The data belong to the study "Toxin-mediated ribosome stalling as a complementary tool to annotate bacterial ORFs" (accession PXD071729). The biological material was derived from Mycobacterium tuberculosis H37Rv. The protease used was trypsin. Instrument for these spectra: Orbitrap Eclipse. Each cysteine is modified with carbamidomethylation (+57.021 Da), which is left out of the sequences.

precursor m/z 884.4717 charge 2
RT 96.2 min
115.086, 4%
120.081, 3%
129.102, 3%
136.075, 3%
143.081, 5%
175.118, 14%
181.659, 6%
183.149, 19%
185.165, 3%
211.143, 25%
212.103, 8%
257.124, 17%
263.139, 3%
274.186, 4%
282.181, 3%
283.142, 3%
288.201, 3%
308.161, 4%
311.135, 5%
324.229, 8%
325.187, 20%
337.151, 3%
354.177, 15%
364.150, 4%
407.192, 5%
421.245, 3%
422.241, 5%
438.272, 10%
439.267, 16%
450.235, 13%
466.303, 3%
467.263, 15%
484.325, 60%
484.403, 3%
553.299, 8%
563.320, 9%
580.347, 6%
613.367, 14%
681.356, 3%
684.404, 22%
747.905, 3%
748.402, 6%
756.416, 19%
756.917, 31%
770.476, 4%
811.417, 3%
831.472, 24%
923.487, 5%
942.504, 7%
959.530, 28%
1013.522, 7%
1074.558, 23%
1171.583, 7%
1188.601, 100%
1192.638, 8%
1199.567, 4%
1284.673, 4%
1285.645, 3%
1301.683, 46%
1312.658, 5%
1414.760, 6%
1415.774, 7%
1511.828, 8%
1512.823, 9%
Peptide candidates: {"AANPLINDQFAEPLVR": 0.99}
PTMs: none | Precursor mass error: -1.5 ppm | Bonds covered: 13 of 15 | Protein match: Putative S-adenosyl-L-methionine-dependent methyltransferase Rv0726c (Rv0726c, P9WFI7) | Residues whose order the peaks leave open: P13-L14
Assignments: 115.086: a2+ | 120.081: immonium F | 143.081: b2+ | 175.118: y1+ | 183.149: int(PL-CO) | 211.143: int(PL) | 212.103: int(NP) | 257.124: b3+ | 274.186: y2+ | 283.142: int(ANP) | 324.229: int(PLI) | 325.187: int(NPL) | 337.151: b4-NH3+ | 354.177: b4+ | 438.272: int(NPLI) | 439.267: a5+ | 450.235: b5-NH3+ | 467.263: b5+ | 484.325: y4+ | 553.299: int(PLIND) | 563.320: b6-NH3+ | 580.347: b6+ | 613.367: y5+ | 681.356: int(PLINDQ) | 684.404: y6+ | 747.905: y13-NH3++ | 748.402: y13-NH3++ isotope | 756.416: y13++ | 756.917: y13++ isotope | 831.472: y7+ | 942.504: y8-NH3+ | 959.530: y8+ | 1074.558: y9+ | 1171.583: y10-NH3+ | 1188.601: y10+ | 1301.683: y11+ | 1414.760: y12+ | 1415.774: y12+ isotope | 1511.828: y13+ | 1512.823: y13+ isotope